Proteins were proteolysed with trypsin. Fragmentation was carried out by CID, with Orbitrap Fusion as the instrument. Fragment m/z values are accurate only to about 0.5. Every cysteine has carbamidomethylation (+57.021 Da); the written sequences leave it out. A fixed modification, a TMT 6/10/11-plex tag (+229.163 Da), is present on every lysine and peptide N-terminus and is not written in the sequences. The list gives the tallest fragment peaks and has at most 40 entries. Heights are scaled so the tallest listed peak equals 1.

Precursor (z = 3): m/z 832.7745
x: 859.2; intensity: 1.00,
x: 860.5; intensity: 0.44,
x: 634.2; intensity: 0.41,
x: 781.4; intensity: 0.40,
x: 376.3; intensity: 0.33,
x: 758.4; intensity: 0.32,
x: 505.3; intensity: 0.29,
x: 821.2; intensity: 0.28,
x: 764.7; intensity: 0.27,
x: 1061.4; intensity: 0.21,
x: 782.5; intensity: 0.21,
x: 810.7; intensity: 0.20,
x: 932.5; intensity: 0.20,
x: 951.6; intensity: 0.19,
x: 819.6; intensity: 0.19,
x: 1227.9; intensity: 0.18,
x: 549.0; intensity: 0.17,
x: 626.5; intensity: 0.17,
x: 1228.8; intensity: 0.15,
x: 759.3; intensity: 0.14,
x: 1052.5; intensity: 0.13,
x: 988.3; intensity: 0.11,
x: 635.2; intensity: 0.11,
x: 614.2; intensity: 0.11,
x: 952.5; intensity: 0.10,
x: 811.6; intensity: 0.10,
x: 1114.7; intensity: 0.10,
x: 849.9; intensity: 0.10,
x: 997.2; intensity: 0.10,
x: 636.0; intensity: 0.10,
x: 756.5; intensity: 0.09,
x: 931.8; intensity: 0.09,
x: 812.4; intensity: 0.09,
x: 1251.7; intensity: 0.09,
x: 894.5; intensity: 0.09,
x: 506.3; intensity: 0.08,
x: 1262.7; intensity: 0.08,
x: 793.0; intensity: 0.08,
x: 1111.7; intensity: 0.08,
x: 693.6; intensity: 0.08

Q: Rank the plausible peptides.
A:
#1 SVNDITPSALGTCGLFEEK [secure]

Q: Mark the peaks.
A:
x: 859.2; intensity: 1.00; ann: unassigned,
x: 860.5; intensity: 0.44; ann: unassigned,
x: 634.2; intensity: 0.41; ann: y3,
x: 781.4; intensity: 0.40; ann: y4,
x: 376.3; intensity: 0.33; ann: y1,
x: 758.4; intensity: 0.32; ann: b5,
x: 505.3; intensity: 0.29; ann: y2,
x: 821.2; intensity: 0.28; ann: unassigned,
x: 764.7; intensity: 0.27; ann: unassigned,
x: 1061.4; intensity: 0.21; ann: b18^2+,
x: 782.5; intensity: 0.21; ann: y4 iso1,
x: 810.7; intensity: 0.20; ann: unassigned,
x: 932.5; intensity: 0.20; ann: unassigned,
x: 951.6; intensity: 0.19; ann: y6,
x: 819.6; intensity: 0.19; ann: y13^2+,
x: 1227.9; intensity: 0.18; ann: unassigned,
x: 549.0; intensity: 0.17; ann: b9-18^2+,
x: 626.5; intensity: 0.17; ann: unassigned,
x: 1228.8; intensity: 0.15; ann: unassigned,
x: 759.3; intensity: 0.14; ann: b5 iso1,
x: 1052.5; intensity: 0.13; ann: unassigned,
x: 988.3; intensity: 0.11; ann: unassigned,
x: 635.2; intensity: 0.11; ann: unassigned,
x: 614.2; intensity: 0.11; ann: b10^2+,
x: 952.5; intensity: 0.10; ann: y6 iso1,
x: 811.6; intensity: 0.10; ann: unassigned,
x: 1114.7; intensity: 0.10; ann: b9,
x: 849.9; intensity: 0.10; ann: unassigned,
x: 997.2; intensity: 0.10; ann: unassigned,
x: 636.0; intensity: 0.10; ann: unassigned,
x: 756.5; intensity: 0.09; ann: unassigned,
x: 931.8; intensity: 0.09; ann: b16^2+,
x: 812.4; intensity: 0.09; ann: unassigned,
x: 1251.7; intensity: 0.09; ann: unassigned,
x: 894.5; intensity: 0.09; ann: y5,
x: 506.3; intensity: 0.08; ann: y2 iso1,
x: 1262.7; intensity: 0.08; ann: unassigned,
x: 793.0; intensity: 0.08; ann: b14-18^2+,
x: 1111.7; intensity: 0.08; ann: y7,
x: 693.6; intensity: 0.08; ann: b12^2+

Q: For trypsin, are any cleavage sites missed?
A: No missed sites.

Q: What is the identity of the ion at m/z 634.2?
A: The peak at m/z 634.2 is y3: the last 3 residues (EEK), charge 1+.

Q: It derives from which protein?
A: T-complex protein 1 subunit eta (PAPYR_10108, A0ABQ8U6R9), residues 311 to 329.